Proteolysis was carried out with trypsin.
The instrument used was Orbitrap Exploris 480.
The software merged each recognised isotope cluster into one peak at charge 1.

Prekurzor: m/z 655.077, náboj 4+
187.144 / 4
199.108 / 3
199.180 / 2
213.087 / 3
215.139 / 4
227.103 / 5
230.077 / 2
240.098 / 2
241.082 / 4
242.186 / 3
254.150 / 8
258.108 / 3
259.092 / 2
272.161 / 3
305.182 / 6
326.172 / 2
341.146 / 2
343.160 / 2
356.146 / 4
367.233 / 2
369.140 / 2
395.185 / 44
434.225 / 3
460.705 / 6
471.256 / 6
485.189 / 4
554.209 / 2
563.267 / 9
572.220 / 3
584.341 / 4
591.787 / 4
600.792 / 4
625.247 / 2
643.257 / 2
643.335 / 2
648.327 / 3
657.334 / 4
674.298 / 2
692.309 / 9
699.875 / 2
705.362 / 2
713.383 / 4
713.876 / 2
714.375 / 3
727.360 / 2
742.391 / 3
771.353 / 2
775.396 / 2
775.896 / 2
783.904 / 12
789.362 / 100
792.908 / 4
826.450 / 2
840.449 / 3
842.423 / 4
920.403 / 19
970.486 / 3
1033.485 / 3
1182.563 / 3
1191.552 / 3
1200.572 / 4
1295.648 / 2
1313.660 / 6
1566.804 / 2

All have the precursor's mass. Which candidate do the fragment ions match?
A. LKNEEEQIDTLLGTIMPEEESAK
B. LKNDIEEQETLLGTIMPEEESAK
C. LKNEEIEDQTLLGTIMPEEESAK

Answer B: LKNDIEEQETLLGTIMPEEESAK. Matching the b and y ions to the spectrum gives 18 for A, 23 for B and 18 for C.

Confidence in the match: firm
Interpreted peaks: 187.144 internal-TL-CO; 199.108 internal-PE-CO; 215.139 internal-TL; 227.103 internal-PE; 230.077 internal-ND; 240.098 internal-EQ-H2O; 241.082 internal-EE-H2O; 242.186 b2; 254.150 internal-LGT-H2O; 258.108 internal-EQ; 259.092 internal-EE; 272.161 internal-LGT; 305.182 y3; 343.160 internal-NDI; 356.146 internal-PEE; 395.185 y7++; 434.225 y4; 460.705 y8++; 471.256 b4; 485.189 internal-PEEE; 563.267 y5; 572.220 internal-PEEES; 584.341 b5; 591.787 b10-H2O++; 600.792 b10++; 643.257 internal-PEEESA; 648.327 b11-H2O++; 657.334 b11++; 674.298 y6-H2O; 692.309 y6; 705.362 b12-NH3++; 713.383 b6; 713.876 b12++; 742.391 b13++; 771.353 y7-H2O; 783.904 b14-H2O++; 789.362 y7; 792.908 b14++; 840.449 b15-H2O++; 842.423 b7; 920.403 y8; 970.486 b8; 1033.485 y9; 1182.563 b10-H2O; 1191.552 y11; 1200.572 b10; 1295.648 b11-H2O; 1313.660 b11; 1566.804 b14-H2O